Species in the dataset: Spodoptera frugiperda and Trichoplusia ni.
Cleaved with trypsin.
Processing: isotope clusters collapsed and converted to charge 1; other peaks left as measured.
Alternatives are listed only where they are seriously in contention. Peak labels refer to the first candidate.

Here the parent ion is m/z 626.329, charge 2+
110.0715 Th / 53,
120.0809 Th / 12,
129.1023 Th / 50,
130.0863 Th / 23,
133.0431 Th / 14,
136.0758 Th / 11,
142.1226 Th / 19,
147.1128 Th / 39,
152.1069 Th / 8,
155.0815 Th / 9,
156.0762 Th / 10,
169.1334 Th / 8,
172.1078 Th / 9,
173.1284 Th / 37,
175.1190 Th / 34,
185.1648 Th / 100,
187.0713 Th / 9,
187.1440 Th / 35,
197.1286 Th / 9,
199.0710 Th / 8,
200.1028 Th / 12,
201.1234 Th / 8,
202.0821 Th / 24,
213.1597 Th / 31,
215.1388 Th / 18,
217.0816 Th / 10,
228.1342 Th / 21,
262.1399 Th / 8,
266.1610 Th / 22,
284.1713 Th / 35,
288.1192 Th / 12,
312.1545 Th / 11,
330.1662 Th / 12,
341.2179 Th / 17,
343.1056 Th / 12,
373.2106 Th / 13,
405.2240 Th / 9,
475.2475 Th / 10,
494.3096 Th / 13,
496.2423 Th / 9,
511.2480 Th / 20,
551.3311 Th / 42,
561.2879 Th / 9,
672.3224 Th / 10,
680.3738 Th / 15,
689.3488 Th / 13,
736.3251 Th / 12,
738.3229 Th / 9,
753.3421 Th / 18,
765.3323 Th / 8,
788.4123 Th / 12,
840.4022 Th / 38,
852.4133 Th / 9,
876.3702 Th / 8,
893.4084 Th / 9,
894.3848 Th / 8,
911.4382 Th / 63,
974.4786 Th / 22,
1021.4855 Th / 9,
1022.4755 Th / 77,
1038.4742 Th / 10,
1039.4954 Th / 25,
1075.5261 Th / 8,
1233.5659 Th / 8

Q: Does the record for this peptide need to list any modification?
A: Yes, specifically carbamidomethylation on C5.

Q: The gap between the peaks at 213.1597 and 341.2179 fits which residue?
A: Observed difference: 128.0582. Matching residue: glutamine (Q). Residue mass: 128.0586.

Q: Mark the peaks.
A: y1 +K = 147.1128, y2 +H = 284.1713, y4 +PL = 494.3096, y5 +G = 551.3311, y6 +E = 680.3738, y7 +C(cam) = 840.4022, y8 +A = 911.4382, y9 +Q = 1039.4954, b2 +IV = 213.1597, b3 +Q = 341.2179, y1-H2O = 129.1023, y1-NH3 = 130.0863, y2-H2O = 266.1610, y9-H2O = 1021.4855, y9-NH3 = 1022.4755, y9-H2O++ = 511.2480, a2 = 185.1648, internal GP = 155.0815, internal QA-CO = 172.1078, internal EG = 187.0713, internal QA = 200.1028, internal VQ = 228.1342, internal GPLH = 405.2240, Imm-H = 110.0715, Imm-C(cam) = 133.0431

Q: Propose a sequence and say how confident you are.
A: IVQAC(cam)EGPLHK
Confidence in the match: 99%

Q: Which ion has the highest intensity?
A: m/z: 185.1648 | Ion: a2 | Description: the first 2 residues (IV), charge 1+, minus CO